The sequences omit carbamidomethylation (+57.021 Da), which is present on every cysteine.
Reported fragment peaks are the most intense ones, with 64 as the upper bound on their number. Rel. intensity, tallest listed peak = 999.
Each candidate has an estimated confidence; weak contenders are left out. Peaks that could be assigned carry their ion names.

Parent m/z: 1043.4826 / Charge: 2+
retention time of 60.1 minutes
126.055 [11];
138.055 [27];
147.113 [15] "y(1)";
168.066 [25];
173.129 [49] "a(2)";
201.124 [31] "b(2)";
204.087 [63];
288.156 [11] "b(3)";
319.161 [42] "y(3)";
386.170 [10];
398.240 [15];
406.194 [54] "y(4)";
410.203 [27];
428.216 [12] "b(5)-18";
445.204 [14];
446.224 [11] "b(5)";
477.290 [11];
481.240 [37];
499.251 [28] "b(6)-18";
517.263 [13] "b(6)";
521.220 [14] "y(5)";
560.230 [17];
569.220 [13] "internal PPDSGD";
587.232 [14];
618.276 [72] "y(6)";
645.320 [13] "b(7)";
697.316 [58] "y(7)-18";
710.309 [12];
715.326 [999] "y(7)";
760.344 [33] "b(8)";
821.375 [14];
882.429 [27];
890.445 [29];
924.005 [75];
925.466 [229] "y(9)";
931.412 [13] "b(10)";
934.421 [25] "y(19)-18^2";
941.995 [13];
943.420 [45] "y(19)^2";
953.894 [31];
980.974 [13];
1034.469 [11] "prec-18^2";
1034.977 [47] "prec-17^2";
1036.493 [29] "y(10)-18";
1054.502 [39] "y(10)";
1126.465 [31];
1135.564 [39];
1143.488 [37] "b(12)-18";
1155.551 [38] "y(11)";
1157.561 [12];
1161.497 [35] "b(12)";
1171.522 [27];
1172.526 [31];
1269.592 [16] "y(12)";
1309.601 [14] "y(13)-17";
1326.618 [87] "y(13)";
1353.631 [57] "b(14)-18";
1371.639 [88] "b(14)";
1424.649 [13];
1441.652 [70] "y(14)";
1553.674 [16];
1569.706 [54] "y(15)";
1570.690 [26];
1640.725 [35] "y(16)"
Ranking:
1. SISGTAQDGNTEPLPPDSGDK (confident)
Chemical formula: C85H136N24O37 | Error: +0.4 ppm | Matched intensity: 78% | Bonds covered: 16 of 20

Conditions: Species of origin: Homo sapiens. Recorded for this sample: material: cells; strain: 143B.TK- and its rho0 derivative (mixed); method: SILAC labelling, Q Exactive; silac mix: rho0 cells versus parental 143B.TK- cells. Proteolysis: trypsin. For these spectra the fragmentation method was HCD.